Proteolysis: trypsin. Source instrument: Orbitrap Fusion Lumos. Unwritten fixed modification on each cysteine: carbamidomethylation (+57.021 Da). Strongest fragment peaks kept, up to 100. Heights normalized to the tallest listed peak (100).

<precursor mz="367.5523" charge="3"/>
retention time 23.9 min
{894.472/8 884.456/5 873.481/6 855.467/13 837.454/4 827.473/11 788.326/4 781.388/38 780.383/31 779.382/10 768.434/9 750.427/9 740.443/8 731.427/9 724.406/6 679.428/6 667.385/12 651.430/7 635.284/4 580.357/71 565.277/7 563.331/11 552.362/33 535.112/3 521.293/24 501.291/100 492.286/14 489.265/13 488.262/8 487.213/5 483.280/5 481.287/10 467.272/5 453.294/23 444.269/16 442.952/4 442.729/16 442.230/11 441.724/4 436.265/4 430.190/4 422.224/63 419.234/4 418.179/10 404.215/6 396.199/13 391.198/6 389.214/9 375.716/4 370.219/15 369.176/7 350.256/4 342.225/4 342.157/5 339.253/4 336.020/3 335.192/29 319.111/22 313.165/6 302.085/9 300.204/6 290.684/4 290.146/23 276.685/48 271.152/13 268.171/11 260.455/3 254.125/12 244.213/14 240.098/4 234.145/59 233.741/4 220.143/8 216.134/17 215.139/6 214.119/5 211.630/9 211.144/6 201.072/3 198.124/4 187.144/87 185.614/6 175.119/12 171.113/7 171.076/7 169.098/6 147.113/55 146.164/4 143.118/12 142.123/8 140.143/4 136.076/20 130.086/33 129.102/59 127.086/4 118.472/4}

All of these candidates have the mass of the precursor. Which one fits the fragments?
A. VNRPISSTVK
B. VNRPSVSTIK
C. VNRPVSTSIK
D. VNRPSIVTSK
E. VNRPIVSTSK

E, that is, VNRPIVSTSK. b and y ions with a match: 13 for A, 8 for B, 8 for C, 11 for D and 15 for E.

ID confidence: 99%
Assignments: y1-H2O at 129.102; y1-NH3 at 130.086; y1 at 147.113; b3++ at 185.614; b2 at 214.119; y2-H2O at 216.134; y2 at 234.145; b5++ at 290.684; y3 at 335.192; a3 at 342.225; b3 at 370.219; y4-H2O at 404.215; y4 at 422.224; y8++ at 444.269; b4 at 467.272; internal-NRPI at 481.287; y9-H2O++ at 492.286; y9++ at 501.291; y5 at 521.293; a5 at 552.362; b5-NH3 at 563.331; b5 at 580.357; a6 at 651.430; b6 at 679.428; y7 at 731.427